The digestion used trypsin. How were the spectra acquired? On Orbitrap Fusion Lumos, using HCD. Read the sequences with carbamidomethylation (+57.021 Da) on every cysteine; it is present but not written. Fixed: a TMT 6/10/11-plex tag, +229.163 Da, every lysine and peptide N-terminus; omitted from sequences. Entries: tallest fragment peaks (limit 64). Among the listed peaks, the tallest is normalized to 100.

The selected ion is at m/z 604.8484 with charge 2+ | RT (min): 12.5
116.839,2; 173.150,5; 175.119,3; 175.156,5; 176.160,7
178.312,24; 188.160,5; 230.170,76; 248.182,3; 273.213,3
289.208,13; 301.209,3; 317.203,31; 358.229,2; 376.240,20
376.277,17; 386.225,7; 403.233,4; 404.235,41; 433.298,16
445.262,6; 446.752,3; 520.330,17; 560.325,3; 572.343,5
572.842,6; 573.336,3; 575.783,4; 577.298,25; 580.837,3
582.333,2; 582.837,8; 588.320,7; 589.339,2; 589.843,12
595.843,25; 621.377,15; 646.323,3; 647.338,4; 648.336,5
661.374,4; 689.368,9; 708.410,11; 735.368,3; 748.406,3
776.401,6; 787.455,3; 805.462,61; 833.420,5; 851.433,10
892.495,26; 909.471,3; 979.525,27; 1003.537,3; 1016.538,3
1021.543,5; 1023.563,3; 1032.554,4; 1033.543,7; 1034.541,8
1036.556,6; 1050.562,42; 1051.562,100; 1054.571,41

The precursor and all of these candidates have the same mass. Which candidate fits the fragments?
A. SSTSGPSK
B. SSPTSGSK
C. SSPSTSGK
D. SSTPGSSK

Pick C, SSPSTSGK.

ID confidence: very strong
Explained peaks: 230.170: whole tag; 289.208: a(1); 317.203: b(1); 376.240: a(2); 376.277: y(1); 386.225: b(2)-H2O; 403.233: y(6)++; 404.235: b(2); 433.298: y(2); 446.752: y(7)++; 520.330: y(3); 560.325: a(4); 588.320: b(4); 595.843: parent-H2O++; 621.377: y(4); 661.374: a(5); 689.368: b(5); 708.410: y(5); 748.406: a(6); 776.401: b(6); 787.455: y(6)-H2O; 805.462: y(6); 833.420: b(7); 892.495: y(7)